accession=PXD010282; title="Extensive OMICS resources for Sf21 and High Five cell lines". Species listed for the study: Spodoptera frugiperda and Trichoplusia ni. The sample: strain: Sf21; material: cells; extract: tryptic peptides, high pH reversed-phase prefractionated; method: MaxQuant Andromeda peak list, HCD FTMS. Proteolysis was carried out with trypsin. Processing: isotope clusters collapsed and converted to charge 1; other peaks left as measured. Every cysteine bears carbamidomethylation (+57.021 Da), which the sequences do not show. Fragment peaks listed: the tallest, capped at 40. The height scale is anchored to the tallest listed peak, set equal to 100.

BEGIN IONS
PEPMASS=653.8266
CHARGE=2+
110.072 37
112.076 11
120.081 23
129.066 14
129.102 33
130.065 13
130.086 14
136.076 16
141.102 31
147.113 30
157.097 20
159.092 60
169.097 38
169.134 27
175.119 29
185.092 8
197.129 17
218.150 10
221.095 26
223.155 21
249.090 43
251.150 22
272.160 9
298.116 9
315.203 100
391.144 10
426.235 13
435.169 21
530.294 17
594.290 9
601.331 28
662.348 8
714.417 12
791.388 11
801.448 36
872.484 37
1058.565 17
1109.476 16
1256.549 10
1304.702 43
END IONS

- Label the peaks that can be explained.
  129.102 y1-H2O+, 130.086 y1-NH3+, 141.102 internal PA-CO, 147.113 y1+, 159.092 imm. W, 169.097 internal PA, 185.092 b2-CH4SO+, 218.150 y2+, 221.095 a2+, 249.090 b2+, 272.160 internal ASI, 315.203 y3+, 426.235 y4-NH3+, 435.169 b3+, 530.294 y5+, 601.331 y6+, 714.417 y7+, 801.448 y8+, 872.484 y9+, 1058.565 y10+

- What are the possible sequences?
  M[+15.9949]TWASIASQPAK
Confidence: almost certain, 99%

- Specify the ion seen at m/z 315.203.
  m/z 315.203, ion y3+, the last 3 residues (PAK), charge 1+.

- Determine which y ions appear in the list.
  y1, y2, y3, y5, y6, y7, y8, y9 and y10.

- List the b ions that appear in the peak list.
  b2 and b3.

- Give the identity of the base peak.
  m/z 315.203, ion y3+, the last 3 residues (PAK), charge 1+.